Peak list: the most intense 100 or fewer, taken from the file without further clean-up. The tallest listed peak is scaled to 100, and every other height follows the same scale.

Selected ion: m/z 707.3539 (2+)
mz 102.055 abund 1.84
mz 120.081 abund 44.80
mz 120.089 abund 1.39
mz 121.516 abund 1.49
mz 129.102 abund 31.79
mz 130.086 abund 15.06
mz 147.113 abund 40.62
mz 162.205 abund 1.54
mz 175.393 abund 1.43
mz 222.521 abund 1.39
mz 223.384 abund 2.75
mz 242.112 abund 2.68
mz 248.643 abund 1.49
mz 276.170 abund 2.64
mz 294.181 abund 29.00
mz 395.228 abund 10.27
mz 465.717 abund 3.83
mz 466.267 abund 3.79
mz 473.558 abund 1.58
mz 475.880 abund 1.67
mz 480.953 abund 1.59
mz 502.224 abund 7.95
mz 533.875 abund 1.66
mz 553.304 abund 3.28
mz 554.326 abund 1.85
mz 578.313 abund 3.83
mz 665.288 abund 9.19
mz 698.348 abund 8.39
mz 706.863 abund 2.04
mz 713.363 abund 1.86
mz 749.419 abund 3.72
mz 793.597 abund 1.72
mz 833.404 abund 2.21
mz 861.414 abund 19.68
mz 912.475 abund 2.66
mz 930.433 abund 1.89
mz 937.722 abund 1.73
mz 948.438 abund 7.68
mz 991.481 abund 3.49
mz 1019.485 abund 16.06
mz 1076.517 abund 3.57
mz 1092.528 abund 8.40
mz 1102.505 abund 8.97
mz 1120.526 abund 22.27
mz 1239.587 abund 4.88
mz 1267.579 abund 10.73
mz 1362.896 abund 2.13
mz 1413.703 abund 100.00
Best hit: [Acetyl]-SESRYPVSATFK (almost certain, 99%)
Formula: C63H96N16O21
Bond coverage: 8 of 11
Species: Nitrososphaera viennensis
Order not fixed by the main ion series: S1-E2, S3-R4, P6-V7
Fragment assignments: y1 (147.113), y2 (294.181), y3 (395.228), y4 (466.267), y5 (553.304), y7 (749.419), y8 (912.475), y10²⁺ (578.313), b4 (502.224), b5 (665.288), b7 (861.414), b8 (948.438), b9 (1019.485), b10 (1120.526), b11 (1267.579), y1-H2O (129.102), y1-NH3 (130.086), y2-H2O (276.170), b8-H2O (930.433), b8-H2O²⁺ (465.717), b10-H2O (1102.505), a1 (102.055), a9 (991.481), a10 (1092.528), p-H2O²⁺ (698.348), p (1413.703), F immonium (120.081)

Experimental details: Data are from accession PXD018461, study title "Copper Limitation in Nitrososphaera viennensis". This sample is of Nitrososphaera viennensis EN76 origin. Conditions of this sample: strain: EN76; material: cells; treatment: copper limitation (TETA chelator); time: 13 days; extract: TRIzol protein extract. enzyme=trypsin. The data come from Q Exactive Plus. Charge deconvolution was applied to those fragments whose charge was readable.